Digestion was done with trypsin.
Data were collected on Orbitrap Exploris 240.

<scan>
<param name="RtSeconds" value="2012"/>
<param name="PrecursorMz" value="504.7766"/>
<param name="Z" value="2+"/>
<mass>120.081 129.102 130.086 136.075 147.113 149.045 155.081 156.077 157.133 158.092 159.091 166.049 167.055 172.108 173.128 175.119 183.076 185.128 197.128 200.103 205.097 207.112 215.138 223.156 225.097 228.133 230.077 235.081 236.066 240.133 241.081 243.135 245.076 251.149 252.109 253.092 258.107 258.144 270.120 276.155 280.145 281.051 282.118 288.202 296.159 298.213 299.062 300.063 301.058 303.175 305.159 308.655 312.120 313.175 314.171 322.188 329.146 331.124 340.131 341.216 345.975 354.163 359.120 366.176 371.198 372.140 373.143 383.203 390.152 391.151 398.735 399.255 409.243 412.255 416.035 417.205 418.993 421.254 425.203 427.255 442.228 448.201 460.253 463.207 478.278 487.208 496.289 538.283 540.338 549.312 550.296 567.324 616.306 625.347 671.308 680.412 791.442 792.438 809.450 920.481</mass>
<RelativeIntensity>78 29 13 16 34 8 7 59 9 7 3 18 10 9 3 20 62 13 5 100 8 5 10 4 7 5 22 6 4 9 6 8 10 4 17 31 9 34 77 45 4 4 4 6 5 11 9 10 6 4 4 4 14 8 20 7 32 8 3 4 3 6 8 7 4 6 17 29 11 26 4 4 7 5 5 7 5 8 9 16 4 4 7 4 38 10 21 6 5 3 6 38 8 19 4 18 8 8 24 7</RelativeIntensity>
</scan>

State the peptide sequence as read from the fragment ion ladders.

In neutral form, the 2+ precursor at m/z 504.7766 has a mass of 1007.539 Da.

y-ion ladder, read starting at the C-terminus, from H2O plus a proton (19.018):
y1 156.077: +137.059 = H
y2 270.120: +114.043 = N
y3 383.203: +113.083 = L/I
y4 496.289: +113.086 = L/I
y5 567.324: +71.035 = A
y6 680.412: +113.088 = L/I
y7 809.450: +129.038 = E
Difference between MH+ and the last y ion: 199.10 = a gap (could be A + Q, in either order)

The b ions, taken from the N-terminus, build up from a proton (1.007):
b2 200.103: +199.096 = a gap (could be A + Q, in either order)
b3 329.146: +129.043 = E
b4 442.228: +113.082 = L/I

Reading, N- to C-terminus: {199.096}ELALLNH (unresolved stretches are given as masses). Each L may be isoleucine.

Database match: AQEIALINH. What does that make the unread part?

Gap 199.096 -> AQ (199.096)
The whole peptide comes to 1007.540 Da, against 1007.539 measured.

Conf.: 99%
Fragment ions: 156.077 [y1] | 157.133 [int. IA-28] | 172.108 [a2] | 183.076 [b2-17] | 185.128 [int. IA] | 200.103 [b2] | 215.138 [int. EI-28] | 228.133 [int. IN] | 240.133 [y4-17(2+)] | 243.135 [int. EI] | 252.109 [y2-18] | 253.092 [y2-17] | 258.107 [int. QE] | 270.120 [y2] | 296.159 [int. EIA-18] | 298.213 [int. IAL] | 312.120 [b3-17] | 314.171 [int. EIA] | 329.146 [b3] | 341.216 [int. LIN] | 366.176 [y3-17] | 383.203 [y3] | 412.255 [int. ALIN] | 425.203 [b4-17] | 427.255 [int. EIAL] | 442.228 [b4] | 460.253 [y8-18(2+)] | 478.278 [y4-18] | 496.289 [y4] | 550.296 [y5-17] | 567.324 [y5] | 680.412 [y6] | 791.442 [y7-18] | 809.450 [y7] | 920.481 [y8-17]